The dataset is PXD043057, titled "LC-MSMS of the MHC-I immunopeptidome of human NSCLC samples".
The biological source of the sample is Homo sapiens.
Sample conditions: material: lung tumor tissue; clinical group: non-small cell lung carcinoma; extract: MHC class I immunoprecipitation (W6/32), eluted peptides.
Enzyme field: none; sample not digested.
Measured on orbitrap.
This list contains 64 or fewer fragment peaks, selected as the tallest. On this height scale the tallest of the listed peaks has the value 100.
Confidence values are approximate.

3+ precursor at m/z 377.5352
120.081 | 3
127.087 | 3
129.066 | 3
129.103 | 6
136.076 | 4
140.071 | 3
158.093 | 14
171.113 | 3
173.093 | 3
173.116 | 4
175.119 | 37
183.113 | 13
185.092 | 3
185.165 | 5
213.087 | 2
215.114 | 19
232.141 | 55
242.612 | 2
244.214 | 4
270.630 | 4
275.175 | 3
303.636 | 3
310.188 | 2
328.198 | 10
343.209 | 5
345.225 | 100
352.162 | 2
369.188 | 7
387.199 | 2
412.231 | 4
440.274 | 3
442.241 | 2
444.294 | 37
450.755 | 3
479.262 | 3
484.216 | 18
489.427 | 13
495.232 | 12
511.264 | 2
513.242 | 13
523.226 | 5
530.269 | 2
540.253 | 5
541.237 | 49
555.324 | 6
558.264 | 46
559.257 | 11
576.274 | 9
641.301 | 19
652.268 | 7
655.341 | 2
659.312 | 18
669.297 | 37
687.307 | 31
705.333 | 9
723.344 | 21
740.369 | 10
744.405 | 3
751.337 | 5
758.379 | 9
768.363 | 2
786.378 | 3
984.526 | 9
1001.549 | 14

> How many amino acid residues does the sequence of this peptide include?
The peptide is 10 residues long.

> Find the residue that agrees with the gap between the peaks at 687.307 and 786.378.
They sit 99.071 apart, and that matches valine (V) (residue mass 99.068).

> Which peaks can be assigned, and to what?
y3 (345.225) | y2 (232.141) | b5-18 (541.237) | y1 (175.119) | y4 (444.294) | b6-18 (669.297) | b6 (687.307) | y2-17 (215.114) | b4-18 (484.216) | a6 (659.312) | y9 (1001.549) | y1-17 (158.093) | y3-17 (328.198) | y9-17 (984.526) | a7 (758.379) | b3-18 (369.188) | y5-17 (555.324) | y3^2+ (173.116) | b7 (786.378) | y8^2+ (450.755) | y7 (744.405) | int LG (171.113) | b3 (387.199) | b4-18^2+ (242.612) | b7-18 (768.363) | y8-17^2+ (442.241) | b2-18 (213.087)

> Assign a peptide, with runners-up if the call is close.
ETRDGQVLGR, probability 0.99

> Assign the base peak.
At m/z 345.225 the ion is y3, which denotes the last 3 residues (LGR), charge 1+.